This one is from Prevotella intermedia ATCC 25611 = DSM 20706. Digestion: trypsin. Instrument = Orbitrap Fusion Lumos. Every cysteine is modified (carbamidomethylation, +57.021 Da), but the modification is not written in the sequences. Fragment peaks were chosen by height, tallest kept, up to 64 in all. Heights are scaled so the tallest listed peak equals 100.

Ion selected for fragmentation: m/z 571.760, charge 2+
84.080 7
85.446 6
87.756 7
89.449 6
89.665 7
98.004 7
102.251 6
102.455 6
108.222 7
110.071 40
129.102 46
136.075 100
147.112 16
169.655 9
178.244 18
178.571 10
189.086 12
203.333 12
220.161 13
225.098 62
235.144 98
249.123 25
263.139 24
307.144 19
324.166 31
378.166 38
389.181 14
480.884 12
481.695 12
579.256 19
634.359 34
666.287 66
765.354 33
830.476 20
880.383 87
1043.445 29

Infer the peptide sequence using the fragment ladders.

The uncharged mass of the precursor at m/z 571.760 (2+) is 1141.505 Da.

The y-ion series, read from the C-terminus, with a start of 19.018 (water plus a proton):
y1 147.112: +128.094 = K
y2 307.144: +160.032 = C(+57.02)
y? 579.256: +272.112 = an open gap
y? 666.287: +87.031 = S
y? 880.383: +214.096 = maybe D + V; order not shown
y? 1043.445: +163.062 = Y
From the last y ion to the whole peptide (MH+): 99.07 = V

b ladder from the N-terminus, baseline proton = 1.007:
b2 263.139: +262.132 = maybe V + Y; order not shown
b3 378.166: +115.027 = D

Joining the ladders at b 378.166 and y 666.287: 99.07 = V

The steps fix VYDVS<272.112>CK, where a mass stands for residues that they leave open.

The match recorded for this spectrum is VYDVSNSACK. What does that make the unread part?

272.112: NSA, 272.112 by calculation
Peptide mass: 1141.507 Da (calculated).

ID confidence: high
Matched peaks:
imm(K-NH3)	84.080
y1-H2O+	129.102
imm(Y)	136.075
y1+	147.112
a2+	235.144
b2+	263.139
y2+	307.144
b3+	378.166
y5+	579.256
y6+	666.287
y8+	880.383
y9+	1043.445